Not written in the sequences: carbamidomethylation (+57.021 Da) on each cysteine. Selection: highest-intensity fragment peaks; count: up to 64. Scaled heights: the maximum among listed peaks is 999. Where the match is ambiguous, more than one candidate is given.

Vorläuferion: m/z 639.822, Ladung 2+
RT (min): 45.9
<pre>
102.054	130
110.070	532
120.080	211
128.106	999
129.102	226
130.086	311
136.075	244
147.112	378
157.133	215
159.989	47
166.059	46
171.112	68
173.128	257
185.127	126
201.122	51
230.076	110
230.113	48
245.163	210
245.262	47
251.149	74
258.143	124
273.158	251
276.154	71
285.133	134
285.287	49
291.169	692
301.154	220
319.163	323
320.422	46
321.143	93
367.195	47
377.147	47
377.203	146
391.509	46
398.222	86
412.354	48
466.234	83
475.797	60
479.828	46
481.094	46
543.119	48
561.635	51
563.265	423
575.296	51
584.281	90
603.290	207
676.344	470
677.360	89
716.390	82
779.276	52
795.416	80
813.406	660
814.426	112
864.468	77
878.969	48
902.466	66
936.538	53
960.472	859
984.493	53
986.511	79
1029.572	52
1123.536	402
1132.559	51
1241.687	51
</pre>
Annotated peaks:
y1: 147.11
y2: 276.15
y3: 377.20
y5: 563.27
y6: 676.34
y7: 813.41
y8: 960.47
y9: 1123.54
b2: 319.16
b3: 466.23
b4: 603.29
y1-H2O: 129.10
y1-NH3: 130.09
y2-H2O: 258.14
b2-H2O: 301.15
a1: 128.11
a2: 291.17
a4: 575.30
int IG: 171.11
int HI: 251.15
int FH: 285.13
imm(E): 102.05
imm(H): 110.07
imm(F): 120.08
imm(Y): 136.08
Candidate: [Acetyl]-LYFHIGETEK
Match confidence: 99%
Modifications: acetylation on the N-terminus
Cleavages seen: 8 of 9
Neutral mass: 1277.629 Da

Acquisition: Derived from Homo sapiens. Method used for fragmentation: HCD.